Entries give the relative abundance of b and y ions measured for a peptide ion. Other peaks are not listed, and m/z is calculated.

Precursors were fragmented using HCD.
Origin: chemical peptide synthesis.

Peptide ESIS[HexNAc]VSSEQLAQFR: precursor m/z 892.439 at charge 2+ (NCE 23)
```text
175.119=12 [y1]
217.082=5 [b2]
322.187=28 [y2]
330.166=8 [b3]
450.246=32 [y3]
521.283=35 [y4]
582.804=2 [y10^2]
634.367=15 [y5]
762.426=15 [y6]
891.468=13 [y7]
978.500=27 [y8]
1065.532=100 [y9]
1164.601=17 [y10]
1454.712=2 [y11]
```

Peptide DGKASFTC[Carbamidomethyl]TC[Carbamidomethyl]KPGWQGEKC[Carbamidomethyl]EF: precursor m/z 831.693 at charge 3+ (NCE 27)
```text
166.086=12 [y1]
301.151=28 [b3]
354.172=16 [b7^2]
372.188=59 [b4]
455.159=22 [y3]
459.220=22 [b5]
583.254=12 [y4]
606.288=16 [b6]
619.269=31 [y10^2]
707.336=9 [b7]
769.319=22 [y6]
813.856=12 [y13^2]
893.871=12 [y14^2]
944.395=38 [y15^2]
955.912=28 [b17^2]
1017.929=31 [y16^2]
1019.959=22 [b18^2]
1061.445=78 [y17^2]
1096.964=100 [y18^2]
1128.445=12 [b10]
1237.531=41 [y10]
```

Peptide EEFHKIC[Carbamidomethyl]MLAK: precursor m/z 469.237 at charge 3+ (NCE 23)
```text
147.113=26 [y1]
218.150=5 [y2]
259.092=21 [b2]
392.703=5 [b6^2]
432.246=47 [y7^2]
462.274=5 [y4]
500.775=68 [y8^2]
574.309=100 [y9^2]
622.305=25 [y5]
630.299=44 [b10^2]
638.831=24 [y10^2]
735.389=8 [y6]
863.484=7 [y7]
```

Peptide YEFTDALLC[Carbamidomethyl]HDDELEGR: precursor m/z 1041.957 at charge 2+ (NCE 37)
```text
175.119=13 [y1]
232.140=57 [y2]
293.113=100 [b2]
361.183=18 [y3]
440.182=12 [b3]
474.267=29 [y4]
485.715=14 [y8^2]
541.229=3 [b4]
565.730=15 [y9^2]
603.310=75 [y5]
622.272=8 [y10^2]
656.256=6 [b5]
678.814=4 [y11^2]
683.293=2 [b11^2]
714.333=6 [y12^2]
718.337=64 [y6]
727.293=6 [b6]
771.846=3 [y13^2]
822.370=5 [y14^2]
833.364=40 [y7]
840.377=3 [b7]
895.904=2 [y15^2]
970.422=53 [y8]
1130.453=75 [y9]
1243.537=68 [y10]
1356.621=28 [y11]
1427.658=21 [y12]
1480.605=1 [b12]
1542.685=15 [y13]
1643.733=9 [y14]
1790.801=4 [y15]
```